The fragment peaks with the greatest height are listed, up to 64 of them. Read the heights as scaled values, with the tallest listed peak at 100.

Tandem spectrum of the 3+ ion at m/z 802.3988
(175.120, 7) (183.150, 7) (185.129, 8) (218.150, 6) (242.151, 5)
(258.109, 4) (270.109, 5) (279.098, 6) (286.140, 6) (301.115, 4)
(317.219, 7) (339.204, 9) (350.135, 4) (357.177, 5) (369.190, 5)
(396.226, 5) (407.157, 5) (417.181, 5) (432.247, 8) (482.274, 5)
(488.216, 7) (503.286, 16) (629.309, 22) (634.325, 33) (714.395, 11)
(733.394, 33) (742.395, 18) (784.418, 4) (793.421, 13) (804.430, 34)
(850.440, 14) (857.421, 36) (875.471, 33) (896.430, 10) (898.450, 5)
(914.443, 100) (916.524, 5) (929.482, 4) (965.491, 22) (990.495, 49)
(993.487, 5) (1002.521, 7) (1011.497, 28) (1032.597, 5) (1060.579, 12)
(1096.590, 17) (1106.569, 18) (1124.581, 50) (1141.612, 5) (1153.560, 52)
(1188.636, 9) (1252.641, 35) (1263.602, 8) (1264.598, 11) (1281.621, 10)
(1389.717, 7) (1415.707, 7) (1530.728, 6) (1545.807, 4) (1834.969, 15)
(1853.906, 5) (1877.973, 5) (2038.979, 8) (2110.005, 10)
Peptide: RPDLM[Oxidation]IDGPLQYDAAVMADVAK (confidence 99%)
PTMs: oxidation on M5
Formula: C104H169N27O34S2
Calculated monoisotopic mass: 2404.1767 Da
Share of listed intensity explained: 84%
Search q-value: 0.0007
Precursor neutral mass: 2404.175 Da
Fragment ions: 218.150 (y2 +AK), 317.219 (y3 +V), 432.247 (y4 +D), 503.286 (y5 +A), 634.325 (y6 +M), 733.394 (y7 +V), 804.430 (y8 +A), 875.471 (y9 +A), 990.495 (y10 +D), 1153.560 (y11 +Y), 1281.621 (y12 +Q), 369.190 (b3 +RPD), 482.274 (b4 +L), 629.309 (b5 +M[Oxidation]), 742.395 (b6 +I), 857.421 (b7 +D), 914.443 (b8 +G), 1011.497 (b9 +P), 1124.581 (b10 +L), 1252.641 (b11 +Q), 1415.707 (b12 +Y), 1530.728 (b13 +D), 1263.602 (y12-H2O), 1264.598 (y12-NH3), 793.421 (b7-CH4SO), 850.440 (b8-CH4SO), 896.430 (b8-H2O), 993.487 (b9-H2O), 1060.579 (b10-CH4SO), 1106.569 (b10-H2O), 1188.636 (b11-CH4SO), 714.395 (a6), 1096.590 (a10), 242.151 (int(LQ)), 258.109 (int(DAA)), 270.109 (int(DGP)), 279.098 (int(YD)), 286.140 (int(IDG)), 339.204 (int(PLQ)), 350.135 (int(YDA)), 357.177 (int(DAAV)), 396.226 (int(GPLQ)), 407.157 (int(QYD)), 417.181 (int(VMAD))

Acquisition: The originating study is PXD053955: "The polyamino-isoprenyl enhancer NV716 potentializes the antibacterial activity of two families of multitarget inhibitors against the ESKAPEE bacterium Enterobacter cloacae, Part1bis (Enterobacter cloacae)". Sample: Enterobacter cloacae. Experimental condition: strain: ATCC 23355; material: cell lysate; extract: streptavidin enrichment of click-labelled proteins. The digesting enzyme was trypsin. The instrument in this experiment was Q Exactive Plus. These are deconvoluted peaks, so an ion of higher charge, the precursor included, can appear at its 1+ m/z.